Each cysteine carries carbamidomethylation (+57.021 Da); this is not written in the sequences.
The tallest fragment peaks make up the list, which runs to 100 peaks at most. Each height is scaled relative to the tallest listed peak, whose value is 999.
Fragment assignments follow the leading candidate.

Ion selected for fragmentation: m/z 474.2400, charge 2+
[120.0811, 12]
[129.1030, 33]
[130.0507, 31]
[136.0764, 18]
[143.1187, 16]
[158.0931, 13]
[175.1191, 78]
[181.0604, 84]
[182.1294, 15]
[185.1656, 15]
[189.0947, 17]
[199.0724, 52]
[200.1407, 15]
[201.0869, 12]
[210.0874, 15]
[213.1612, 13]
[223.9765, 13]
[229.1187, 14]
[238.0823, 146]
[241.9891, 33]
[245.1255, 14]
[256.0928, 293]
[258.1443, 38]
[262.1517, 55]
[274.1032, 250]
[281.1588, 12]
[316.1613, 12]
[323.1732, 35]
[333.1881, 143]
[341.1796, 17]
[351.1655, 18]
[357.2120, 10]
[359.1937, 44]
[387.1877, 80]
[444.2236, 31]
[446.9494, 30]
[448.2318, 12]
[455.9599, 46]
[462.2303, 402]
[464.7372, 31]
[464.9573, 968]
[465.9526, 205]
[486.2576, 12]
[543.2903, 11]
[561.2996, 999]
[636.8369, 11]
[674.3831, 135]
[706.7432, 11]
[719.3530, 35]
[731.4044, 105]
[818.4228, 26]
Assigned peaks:
130.0507 → b1
158.0931 → y1-NH3
175.1191 → y1
185.1656 → int IV-CO
199.0724 → b2-H2O
201.0869 → int EA
213.1612 → int IV
229.1187 → int VE
245.1255 → y2-NH3
256.0928 → b3-H2O
258.1443 → int SGI
262.1517 → y2
274.1032 → b3
316.1613 → y3-NH3
333.1881 → y3
357.2120 → int SGIV
359.1937 → a4
387.1877 → b4
444.2236 → y4-H2O
462.2303 → y4
486.2576 → b5
543.2903 → y5-H2O
561.2996 → y5
674.3831 → y6
731.4044 → y7
Proposed sequence: [Acetyl]-SSGIVEASR [fairly high, 90%]
Modified residues: acetylation on the N-terminus; Monoisotopic mass: 946.4720 Da; Cleavages seen: 8 of 8; Species: Homo sapiens; Order not fixed by the main ion series: none

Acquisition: Species: Homo sapiens. The sample was digested using trypsin. Fragment ions were generated by HCD.